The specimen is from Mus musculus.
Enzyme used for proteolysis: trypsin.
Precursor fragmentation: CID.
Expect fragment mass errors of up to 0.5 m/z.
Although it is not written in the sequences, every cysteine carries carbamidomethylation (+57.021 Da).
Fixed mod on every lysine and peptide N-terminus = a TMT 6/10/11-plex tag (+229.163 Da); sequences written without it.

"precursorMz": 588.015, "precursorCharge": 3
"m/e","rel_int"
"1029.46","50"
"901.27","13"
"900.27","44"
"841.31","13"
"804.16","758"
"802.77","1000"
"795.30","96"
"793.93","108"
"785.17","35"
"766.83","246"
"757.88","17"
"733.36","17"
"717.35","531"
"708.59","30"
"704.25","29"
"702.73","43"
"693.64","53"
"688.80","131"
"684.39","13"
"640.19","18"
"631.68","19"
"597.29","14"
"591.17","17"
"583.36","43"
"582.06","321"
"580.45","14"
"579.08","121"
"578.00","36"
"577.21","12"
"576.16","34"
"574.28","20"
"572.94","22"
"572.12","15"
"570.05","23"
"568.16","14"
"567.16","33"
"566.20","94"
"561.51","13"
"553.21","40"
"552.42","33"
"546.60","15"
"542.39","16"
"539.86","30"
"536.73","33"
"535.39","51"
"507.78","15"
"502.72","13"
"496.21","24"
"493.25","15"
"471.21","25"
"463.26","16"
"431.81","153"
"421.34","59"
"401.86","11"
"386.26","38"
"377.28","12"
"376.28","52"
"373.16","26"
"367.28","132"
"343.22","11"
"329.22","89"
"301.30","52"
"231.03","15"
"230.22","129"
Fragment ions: 301.30 (a1), 329.22 (b1), 367.28 (y2²⁺), 376.28 (y1), 377.28 (y1 13C), 386.26 (b2), 431.81 (y3²⁺), 539.86 (y5²⁺), 582.06 (prec-H2O³⁺), 583.36 (y6²⁺), 684.39 (b5), 688.80 (y8²⁺), 717.35 (y9²⁺), 1029.46 (b8)
Hits:
#1 VGPNSSEEKK	99%
Molecular formula: C68[13C]12H135N16[15N]3O24; Monoisotopic mass: 1761.0241 Da; Matched intensity: 32%; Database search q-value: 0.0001; Taxon: Mus musculus; Measured neutral mass: 1761.023 Da